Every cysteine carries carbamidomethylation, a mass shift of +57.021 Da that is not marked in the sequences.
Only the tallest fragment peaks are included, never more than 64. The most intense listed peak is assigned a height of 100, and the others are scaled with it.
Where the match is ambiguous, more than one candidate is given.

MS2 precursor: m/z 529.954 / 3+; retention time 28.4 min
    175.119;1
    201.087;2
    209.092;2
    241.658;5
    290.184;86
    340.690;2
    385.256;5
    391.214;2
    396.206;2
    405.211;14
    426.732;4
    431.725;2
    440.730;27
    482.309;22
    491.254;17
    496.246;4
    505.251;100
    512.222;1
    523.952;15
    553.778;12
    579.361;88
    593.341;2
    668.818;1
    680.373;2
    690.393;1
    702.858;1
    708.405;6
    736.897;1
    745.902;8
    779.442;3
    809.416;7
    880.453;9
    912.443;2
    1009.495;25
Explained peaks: y1 175.119; y3 385.256; y4 482.309; y4 2+ 241.658; y5 579.361; y5 2+ 290.184; y6 708.405; y7 779.442; y13 2+ 745.902; b5 593.341; b6 680.373; b6 2+ 340.690; b7 809.416; b7 2+ 405.211; b8 880.453; b8 2+ 440.730; b9 1009.495; b9 2+ 505.251; b10 2+ 553.778; y6-H2O 690.393; y13-H2O 2+ 736.897; b7-H2O 2+ 396.206; b8-H2O 2+ 431.725; b9-H2O 2+ 496.246; precursor-H2O 3+ 523.952; EA internal 201.087
Possible peptides:
#1 PPRELSEAEPPPLR | 99%
Modifications: none
Precursor neutral mass: 1586.840 Da

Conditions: Sample details: run type: standard. The peptide ions were fragmented by HCD. Material: synthetic peptides.